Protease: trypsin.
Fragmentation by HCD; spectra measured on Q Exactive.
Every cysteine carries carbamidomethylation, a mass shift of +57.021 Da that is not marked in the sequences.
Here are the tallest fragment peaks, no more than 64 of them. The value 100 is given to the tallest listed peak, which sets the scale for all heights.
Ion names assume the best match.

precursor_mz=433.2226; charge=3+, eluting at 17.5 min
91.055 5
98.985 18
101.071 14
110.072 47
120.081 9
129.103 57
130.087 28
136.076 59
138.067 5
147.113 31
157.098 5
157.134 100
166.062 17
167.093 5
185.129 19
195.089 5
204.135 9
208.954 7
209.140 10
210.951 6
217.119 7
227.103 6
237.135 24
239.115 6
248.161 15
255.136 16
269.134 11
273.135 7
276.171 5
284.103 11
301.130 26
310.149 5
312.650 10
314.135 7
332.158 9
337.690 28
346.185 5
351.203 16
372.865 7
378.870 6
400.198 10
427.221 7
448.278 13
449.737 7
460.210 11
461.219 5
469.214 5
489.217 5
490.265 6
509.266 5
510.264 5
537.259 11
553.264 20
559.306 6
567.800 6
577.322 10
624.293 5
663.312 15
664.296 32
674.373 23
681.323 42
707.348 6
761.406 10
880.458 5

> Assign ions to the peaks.
147.113 y1, 248.161 y2, 448.278 y4, 577.322 y5, 674.373 y6, 337.690 y6 2+, 761.406 y7, 449.737 y8 2+, 567.800 y10 2+, 378.870 y10 3+, 301.130 b2, 400.198 b3, 537.259 b4, 269.134 b4 2+, 624.293 b5, 312.650 b5 2+, 469.214 b8 2+, 129.103 y1-H2O, 130.087 y1-NH3, 559.306 y5-H2O, 880.458 y8-H2O, 490.265 y9-H2O 2+, 460.210 b8-H2O 2+, 273.135 a2, 509.266 a4, 427.221 parent-H2O 3+, 209.140 int. HV-CO, 227.103 int. PE, 237.135 int. HV, 314.135 int. SPE, 110.072 imm. H, 136.076 imm. Y

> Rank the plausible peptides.
YHVHSPESLTK
Match probability: 0.99